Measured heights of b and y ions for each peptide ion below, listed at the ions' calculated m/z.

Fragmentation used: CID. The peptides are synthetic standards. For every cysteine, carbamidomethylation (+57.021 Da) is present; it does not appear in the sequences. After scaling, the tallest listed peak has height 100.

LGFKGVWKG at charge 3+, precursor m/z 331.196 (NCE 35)
171.113/3 b2
390.214/5 y3
411.237/28 y7^2
439.748/100 y8^2
546.303/2 y5

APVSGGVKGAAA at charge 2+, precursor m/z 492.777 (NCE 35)
161.092/5 y2
169.097/15 b2
268.166/24 b3
289.151/3 y4
355.198/17 b4
359.198/1 y9^2
408.732/10 y10^2
412.219/15 b5
417.246/11 y5
448.253/39 b11^2
457.259/79 y11^2
469.241/6 b6
516.314/5 y6
568.309/19 b7
573.336/18 y7
630.357/47 y8
696.404/9 b8
717.389/100 y9
753.425/3 b9
816.457/38 y10
824.462/25 b10
895.500/7 b11

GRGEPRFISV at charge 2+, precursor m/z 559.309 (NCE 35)
205.118/7 y2
214.130/7 b2
271.151/4 b3
318.202/4 y3
327.178/12 b6^2
400.194/84 b4
400.712/14 b7^2
424.237/18 y7^2
457.254/9 b8^2
497.247/4 b5
500.770/32 b9^2
530.799/5 y9^2
718.425/100 y6
847.467/2 y7
904.489/19 y8

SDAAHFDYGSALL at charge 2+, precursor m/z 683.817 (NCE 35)
245.186/4 y2
460.277/2 y5
482.199/1 b5
526.209/2 b10^2
561.728/27 b11^2
582.788/3 y11^2
618.270/100 b12^2
623.340/3 y6
629.268/1 b6
640.301/1 y12^2
744.295/5 b7
907.358/5 b8
964.380/2 b9
1051.412/5 b10
1122.449/30 b11
1235.533/3 b12

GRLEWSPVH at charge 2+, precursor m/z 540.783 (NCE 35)
156.077/16 y1
214.130/2 b2
255.145/2 y2
352.198/13 y3
413.714/6 b7^2
439.230/8 y4
456.257/11 b4
463.248/2 b8^2
625.309/8 y5
642.336/9 b5
729.368/24 b6
754.352/2 y6
826.421/1 b7
867.436/3 y7
925.489/100 b8

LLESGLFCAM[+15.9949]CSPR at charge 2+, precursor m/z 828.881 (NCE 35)
272.172/11 y2
356.218/4 b3
359.204/13 y3
443.250/4 b4
449.172/1 y7^2
500.271/10 b5
519.234/25 y4
522.707/7 y8^2
579.249/2 y9^2
607.759/1 y10^2
613.356/22 b6
651.275/15 y11^2
666.270/30 y5
715.797/32 y12^2
737.307/40 y6
760.424/23 b7
772.339/8 y13^2
897.338/94 y7
920.455/10 b8
991.492/12 b9
1044.406/100 y8
1138.527/11 b10
1157.490/20 y9
1214.511/22 y10
1298.558/12 b11
1301.544/29 y11
1385.590/16 b12
1430.586/7 y12
1482.643/2 b13

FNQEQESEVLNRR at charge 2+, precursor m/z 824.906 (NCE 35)
262.119/15 b2
331.220/13 y2
390.177/16 b3
437.249/22 y7^2
445.263/9 y3
501.770/27 y8^2
519.220/24 b4
558.347/9 y4
565.799/100 y9^2
630.321/38 y10^2
647.278/18 b5
657.415/69 y5
694.350/29 y11^2
737.850/5 b12^2
751.371/20 y12^2
776.321/25 b6
786.458/13 y6
863.353/4 b7
873.490/69 y7
992.396/7 b8
1002.533/9 y8
1091.464/7 b9
1130.591/4 y9
1204.548/2 b10
1259.634/4 y10
1318.591/2 b11
1474.692/29 b12

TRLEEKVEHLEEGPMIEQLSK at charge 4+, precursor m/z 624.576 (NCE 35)
234.145/4 y2
258.156/2 b2
329.182/1 b8^3
347.229/4 y3
359.211/6 y6^2
371.240/2 b3
412.563/2 b10^3
424.731/2 y7^2
455.577/17 b11^3
473.257/43 y8^2
475.287/11 y4
493.269/6 b8^2
498.591/11 b12^3
500.283/12 b4
501.768/11 y9^2
517.599/44 b13^3
547.271/1 y14^3
549.949/61 b14^3
561.799/6 b9^2
566.289/4 y10^2
580.294/4 y15^3
593.630/21 b15^3
604.330/55 y5
618.341/3 b10^2
629.325/2 b5
631.324/2 b16^3
666.007/14 y17^3
674.338/10 b17^3
682.862/17 b11^2
687.353/3 y12^2
709.021/2 y18^3
717.414/64 y6
746.716/2 y19^3
747.383/26 b12^2
754.719/15 b19^3
755.882/4 y13^2
757.420/3 b6
775.894/100 b13^2
783.730/10 b20^3
798.749/2 y20^3
824.420/3 b14^2
848.455/15 y7
889.941/81 b15^2
945.507/8 y8
946.483/19 b16^2
1002.529/5 y9
1011.004/4 b17^2
1075.033/6 b18^2
1131.571/3 y10

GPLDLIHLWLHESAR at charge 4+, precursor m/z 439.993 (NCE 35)
155.081/4 b2
268.166/1 b3
300.148/1 y5^2
333.188/1 y3
383.193/4 b4
383.537/2 y9^3
421.232/6 y10^3
432.580/2 b11^3
449.730/1 y7^2
458.926/9 y11^3
462.231/3 y4
475.594/1 b12^3
497.269/39 y12^3
506.272/4 y8^2
534.963/100 y13^3
567.314/2 y14^3
574.802/7 y9^2
631.344/3 y10^2
687.886/2 y11^2

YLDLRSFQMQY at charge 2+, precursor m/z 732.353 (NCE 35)
277.155/5 b2
310.140/8 y2
392.182/8 b3
441.180/14 y3
505.266/3 b4
512.267/4 b8^2
569.239/12 y4
577.787/16 b9^2
594.279/1 y9^2
641.816/100 b10^2
650.821/3 y10^2
661.367/22 b5
716.307/3 y5
748.399/5 b6
803.339/6 y6
895.467/18 b7
959.440/7 y7
1023.526/51 b8
1072.524/5 y8
1154.566/32 b9
1187.551/13 y9
1282.625/3 b10

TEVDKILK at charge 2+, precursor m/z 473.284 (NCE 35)
147.113/5 y1
231.098/45 b2
260.197/5 y2
330.166/4 b3
358.239/10 y6^2
373.281/6 y3
422.761/12 y7^2
445.193/8 b4
501.376/16 y4
573.288/2 b5
616.403/26 y5
686.372/8 b6
715.471/100 y6
799.456/16 b7
844.514/2 y7